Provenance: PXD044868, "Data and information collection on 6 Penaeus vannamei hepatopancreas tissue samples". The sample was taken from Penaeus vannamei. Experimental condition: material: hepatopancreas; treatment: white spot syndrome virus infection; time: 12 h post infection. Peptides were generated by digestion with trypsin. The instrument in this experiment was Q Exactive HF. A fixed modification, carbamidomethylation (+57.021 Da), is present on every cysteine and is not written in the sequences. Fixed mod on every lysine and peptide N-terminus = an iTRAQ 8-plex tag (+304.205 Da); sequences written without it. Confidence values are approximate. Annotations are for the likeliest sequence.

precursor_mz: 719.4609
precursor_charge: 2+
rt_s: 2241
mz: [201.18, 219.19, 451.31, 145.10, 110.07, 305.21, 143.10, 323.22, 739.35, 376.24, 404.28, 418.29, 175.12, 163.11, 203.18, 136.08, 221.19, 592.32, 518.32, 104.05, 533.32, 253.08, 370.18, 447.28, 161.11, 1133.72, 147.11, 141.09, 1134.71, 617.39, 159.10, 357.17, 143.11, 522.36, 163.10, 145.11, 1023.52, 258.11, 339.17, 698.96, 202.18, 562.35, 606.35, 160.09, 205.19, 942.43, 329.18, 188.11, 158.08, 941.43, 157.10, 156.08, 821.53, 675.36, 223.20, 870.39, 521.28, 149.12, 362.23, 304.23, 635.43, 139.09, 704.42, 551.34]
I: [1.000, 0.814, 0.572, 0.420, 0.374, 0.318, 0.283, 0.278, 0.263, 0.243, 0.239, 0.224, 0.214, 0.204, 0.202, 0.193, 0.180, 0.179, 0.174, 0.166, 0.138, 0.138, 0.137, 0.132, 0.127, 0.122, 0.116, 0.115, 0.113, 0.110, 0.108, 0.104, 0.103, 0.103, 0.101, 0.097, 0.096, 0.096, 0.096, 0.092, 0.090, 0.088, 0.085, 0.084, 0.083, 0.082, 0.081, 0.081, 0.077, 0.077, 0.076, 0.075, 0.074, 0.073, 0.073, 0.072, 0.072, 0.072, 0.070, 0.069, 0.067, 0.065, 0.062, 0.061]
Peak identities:
451.31: y1
305.21: cleaved tag
376.24: b1
518.32: b3
447.28: b2
617.39: b4
522.36: y2
821.53: y5
635.43: y3
704.42: b5
Rank 1: AAAVSVLAK - fairly high
PTMs: only the fixed ones | Molecular formula: C51[13C]14H116N16[15N]2O17 | Calculated mass: 1436.9176 Da | Error: -7.2 ppm | Protein match: Coatomer subunit gamma (C7M84_020386, A0A423SC55) | Organism: Penaeus vannamei | Order taken from the database: none